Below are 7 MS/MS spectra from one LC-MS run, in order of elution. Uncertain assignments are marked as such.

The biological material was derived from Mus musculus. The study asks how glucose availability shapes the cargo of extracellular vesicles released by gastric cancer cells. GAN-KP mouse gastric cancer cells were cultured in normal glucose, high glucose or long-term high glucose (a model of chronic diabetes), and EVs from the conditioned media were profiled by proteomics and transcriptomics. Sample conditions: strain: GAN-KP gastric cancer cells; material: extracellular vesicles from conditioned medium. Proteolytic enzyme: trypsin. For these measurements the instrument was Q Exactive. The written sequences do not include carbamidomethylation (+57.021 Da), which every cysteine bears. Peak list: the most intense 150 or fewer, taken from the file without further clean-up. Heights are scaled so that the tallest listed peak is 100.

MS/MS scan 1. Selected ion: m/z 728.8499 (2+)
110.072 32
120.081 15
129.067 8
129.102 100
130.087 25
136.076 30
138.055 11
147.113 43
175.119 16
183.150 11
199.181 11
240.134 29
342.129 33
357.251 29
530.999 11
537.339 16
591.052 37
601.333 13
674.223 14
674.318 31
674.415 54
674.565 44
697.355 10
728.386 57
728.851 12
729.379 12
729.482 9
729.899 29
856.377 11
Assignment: KECFYQPM(ox)PLK
Confidence: highly likely, 90%
Modified residues: oxidation on M8
Error: -2.6 ppm
Interpreted peaks:
ion	m/z
y1 +K	147.113
y3 +PL	357.251
y5 +PM(ox)	601.333
b6	856.377
y1-H2O	129.102
y1-NH3	130.087
y5-CH4SO	537.339
b2-H2O	240.134
parent^2+	728.851
F immonium	120.081
Y immonium	136.076

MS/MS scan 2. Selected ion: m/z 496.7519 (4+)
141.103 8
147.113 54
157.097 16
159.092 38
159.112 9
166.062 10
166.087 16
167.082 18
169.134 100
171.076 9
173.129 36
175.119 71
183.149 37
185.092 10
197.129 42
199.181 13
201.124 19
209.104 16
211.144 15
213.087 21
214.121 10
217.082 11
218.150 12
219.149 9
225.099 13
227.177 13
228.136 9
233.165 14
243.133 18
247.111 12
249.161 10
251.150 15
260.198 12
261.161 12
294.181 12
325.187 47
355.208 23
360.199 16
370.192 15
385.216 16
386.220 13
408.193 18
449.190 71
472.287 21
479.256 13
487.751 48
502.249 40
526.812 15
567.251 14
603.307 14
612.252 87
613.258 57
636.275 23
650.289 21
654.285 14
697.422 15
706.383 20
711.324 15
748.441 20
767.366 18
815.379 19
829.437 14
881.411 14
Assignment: VNSHESIPVQM(ox)MFLHAK
Confidence: about even, 45%
Alternatives: VNSHESIPVQMM(ox)FLHAK (about even, 45%)
Interpreted peaks for the first candidate:
ion	m/z
y1 +K	147.113
y2 +A	218.150
y3 +H	355.208
b2 +VN	214.121
b5 +SHE	567.251
b6 +S	654.285
b7 +I	767.366
y2-NH3	201.124
y7-CH4SO	829.437
b6-H2O	636.275

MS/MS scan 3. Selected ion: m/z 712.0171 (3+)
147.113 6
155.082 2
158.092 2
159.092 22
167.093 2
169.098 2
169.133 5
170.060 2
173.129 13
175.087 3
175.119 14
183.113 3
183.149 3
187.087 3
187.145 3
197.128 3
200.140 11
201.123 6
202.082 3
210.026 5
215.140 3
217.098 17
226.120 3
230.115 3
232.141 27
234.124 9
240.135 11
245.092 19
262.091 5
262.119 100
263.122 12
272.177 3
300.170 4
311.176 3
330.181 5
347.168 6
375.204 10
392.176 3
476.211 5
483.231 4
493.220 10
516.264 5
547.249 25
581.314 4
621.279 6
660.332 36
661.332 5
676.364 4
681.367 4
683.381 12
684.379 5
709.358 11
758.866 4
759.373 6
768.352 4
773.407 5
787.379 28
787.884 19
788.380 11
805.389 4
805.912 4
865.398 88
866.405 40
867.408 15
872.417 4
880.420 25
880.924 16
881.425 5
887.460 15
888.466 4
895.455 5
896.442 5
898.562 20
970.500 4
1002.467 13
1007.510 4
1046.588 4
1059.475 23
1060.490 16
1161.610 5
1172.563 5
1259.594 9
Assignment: FNIWGGSLSLGHPFGATGCR
Confidence: almost certain, 99%
Modified residues: only the fixed ones
Error: +3.8 ppm
Interpreted peaks:
ion	m/z
y1 +R	175.119
y3 +GC	392.176
y4 +T	493.220
y6 +GA	621.279
y7 +F	768.352
y8 +P	865.398
y9 +H	1002.467
y10 +G	1059.475
y11 +L	1172.563
y12 +S	1259.594
y15^2+ +GSL	758.866
y16^2+ +G	787.379
y17^2+ +W	880.420
b2 +FN	262.119
b3 +I	375.204
y1-NH3	158.092
b2-NH3	245.092
a2	234.124
int. SL-CO	173.129
int. SL-H2O	183.113
int. SL	201.123
int. GGS	202.082
int. GAT	230.115
int. IW-CO	272.177
int. IW	300.170
W immonium	159.092
b2 iso1	263.122
y15^2+ iso1	759.373
y16^2+ iso1	787.884
y16^2+ iso2	788.380
y8 iso1	866.405
y8 iso2	867.408
y17^2+ iso1	880.924
y17^2+ iso2	881.425

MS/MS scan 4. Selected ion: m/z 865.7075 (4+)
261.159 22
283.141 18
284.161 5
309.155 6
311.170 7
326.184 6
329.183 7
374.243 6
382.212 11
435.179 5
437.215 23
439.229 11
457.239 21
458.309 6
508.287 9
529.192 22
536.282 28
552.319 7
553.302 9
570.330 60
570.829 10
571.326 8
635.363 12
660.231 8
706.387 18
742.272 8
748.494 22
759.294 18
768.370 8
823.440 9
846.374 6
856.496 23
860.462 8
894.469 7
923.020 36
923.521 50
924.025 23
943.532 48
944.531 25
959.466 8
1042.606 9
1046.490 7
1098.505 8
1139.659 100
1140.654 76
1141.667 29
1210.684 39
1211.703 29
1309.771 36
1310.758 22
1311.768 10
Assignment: NLTQIPDSDNMVVTSPGPGQVVAPVSGNNLGILR
Confidence: highly likely, 90%
Modified residues: none
Error: +5.2 ppm
Interpreted peaks:
ion	m/z
y4	458.309
y8	856.496
y9 +S	943.532
y10 +V	1042.606
y11 +P	1139.659
y12 +A	1210.684
y13 +V	1309.771
y19^2+	923.020
b3 +NLT	329.183
b4 +Q	457.239
b5 +I	570.330
b10	1098.505
b3-H2O	311.170
b4-H2O	439.229
b5-H2O	552.319
b5-NH3	553.302
int. PGQ	283.141
int. PVS	284.161
int. PGPG	309.155
int. PGQV	382.212
int. PGPGQ	437.215
int. PDSDN	529.192
int. PGPGQV	536.282
int. PDSDNM	660.231
y19^2+ iso1	923.521
y19^2+ iso2	924.025
y9 iso1	944.531
y11 iso1	1140.654
y11 iso2	1141.667

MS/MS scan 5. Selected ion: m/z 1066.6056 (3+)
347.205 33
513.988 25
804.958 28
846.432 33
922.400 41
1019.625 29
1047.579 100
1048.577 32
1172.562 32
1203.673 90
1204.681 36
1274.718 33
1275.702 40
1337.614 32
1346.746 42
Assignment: EPVSLTLALLLGGLTM(ox)GGIAAGVGTGTTALVATR
Confidence: about even, 60%
Interpreted peaks:
ion	m/z
y3 +ATR	347.205
y11	1047.579
y13 +GV	1203.673
y14 +A	1274.718
b10-H2O	1019.625
y11 iso1	1048.577
y13 iso1	1204.681

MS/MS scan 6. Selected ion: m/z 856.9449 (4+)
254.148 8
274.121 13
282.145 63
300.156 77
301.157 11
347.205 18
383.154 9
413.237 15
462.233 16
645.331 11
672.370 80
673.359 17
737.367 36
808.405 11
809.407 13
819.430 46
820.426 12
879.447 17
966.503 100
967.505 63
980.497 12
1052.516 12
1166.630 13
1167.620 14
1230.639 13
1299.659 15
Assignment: (ac)-ASVLSYESLVHAVAGAVGSVTAM(ox)TVFFPLDTAR
Confidence: highly likely, 90%
Modified residues: acetylation on the N-terminus and oxidation on M23
Error: +3.5 ppm
Interpreted peaks:
ion	m/z
y3 +TAR	347.205
y4 +D	462.233
y6 +PL	672.370
y7 +F	819.430
y8 +F	966.503
y10 +TV	1166.630
y23^2+	1167.620
b3 +(ac)-ASV	300.156
b4 +L	413.237
b12	1299.659
b3-H2O	282.145
b6-H2O	645.331
b3 iso1	301.157
y8 iso1	967.505

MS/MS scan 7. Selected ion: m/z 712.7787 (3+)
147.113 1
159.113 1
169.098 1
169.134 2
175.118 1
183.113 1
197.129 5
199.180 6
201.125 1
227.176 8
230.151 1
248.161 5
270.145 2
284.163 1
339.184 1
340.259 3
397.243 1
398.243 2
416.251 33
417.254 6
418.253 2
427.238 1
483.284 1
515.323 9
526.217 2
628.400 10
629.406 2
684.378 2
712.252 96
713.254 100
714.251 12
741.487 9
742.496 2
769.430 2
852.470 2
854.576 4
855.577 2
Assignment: VSPVLGMITGTLILILVPATK
Confidence: highly likely, 90%
Modified residues: none
Error: +6.5 ppm
Interpreted peaks:
ion	m/z
y1 +K	147.113
y2 +T	248.161
y4 +PA	416.251
y5 +V	515.323
y6 +L	628.400
y7 +I	741.487
y8 +L	854.576
b3 +VSP	284.163
b7	684.378
y2-H2O	230.151
y4-H2O	398.243
b2-H2O	169.098
a2	159.113
int. PV-CO	169.134
int. PV	197.129
int. LI-CO	199.180
int. LI	227.176
int. PAT	270.145
int. LIL	340.259
int. SPVL	397.243
y4 iso1	417.254
y6 iso1	629.406
y7 iso1	742.496
y8 iso1	855.577